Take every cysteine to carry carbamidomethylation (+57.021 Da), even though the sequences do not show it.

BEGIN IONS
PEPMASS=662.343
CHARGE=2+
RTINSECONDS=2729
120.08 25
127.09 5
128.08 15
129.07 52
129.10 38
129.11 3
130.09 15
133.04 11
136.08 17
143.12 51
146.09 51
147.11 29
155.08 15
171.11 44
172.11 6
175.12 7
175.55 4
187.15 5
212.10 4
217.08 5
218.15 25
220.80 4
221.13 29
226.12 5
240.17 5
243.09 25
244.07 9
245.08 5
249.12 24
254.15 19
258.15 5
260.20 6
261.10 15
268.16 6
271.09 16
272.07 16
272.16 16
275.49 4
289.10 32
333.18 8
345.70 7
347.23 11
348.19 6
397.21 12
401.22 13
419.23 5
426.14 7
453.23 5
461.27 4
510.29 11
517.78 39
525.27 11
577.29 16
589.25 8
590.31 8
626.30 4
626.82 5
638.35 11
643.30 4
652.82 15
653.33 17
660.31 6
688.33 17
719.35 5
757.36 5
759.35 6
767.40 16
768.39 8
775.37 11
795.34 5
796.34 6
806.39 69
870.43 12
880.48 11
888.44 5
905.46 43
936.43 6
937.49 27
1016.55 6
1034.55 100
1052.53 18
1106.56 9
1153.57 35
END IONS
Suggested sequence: AVTFVSEEKDAK
P(correct): 0.99
Modifications: none; Molecular formula: C58H94N14O21; Calculated mass: 1322.6718 Da; Intensity explained: 40%; Bonds covered: 11 of 11; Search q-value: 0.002; Measured neutral mass: 1322.671 Da; Cleavage: one end was not made by the enzyme
Interpreted peaks:
  120.08 immonium F
  129.10 y1-18
  130.09 y1-17
  143.12 a2
  147.11 y1
  171.11 b2
  218.15 y2
  254.15 b3-18
  272.16 b3
  333.18 y3
  348.19 int(VTF)
  401.22 b4-18
  419.23 b4
  453.23 y8^2
  461.27 y4
  577.29 y10^2
  590.31 y5
  626.82 y11^2
  653.33 prec-18^2
  719.35 y6
  806.39 y7
  888.44 y8-17
  905.46 y8
  1052.53 y9
  1153.57 y10

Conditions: Peptides were produced with trypsin as the protease. These spectra were measured on Q Exactive HF.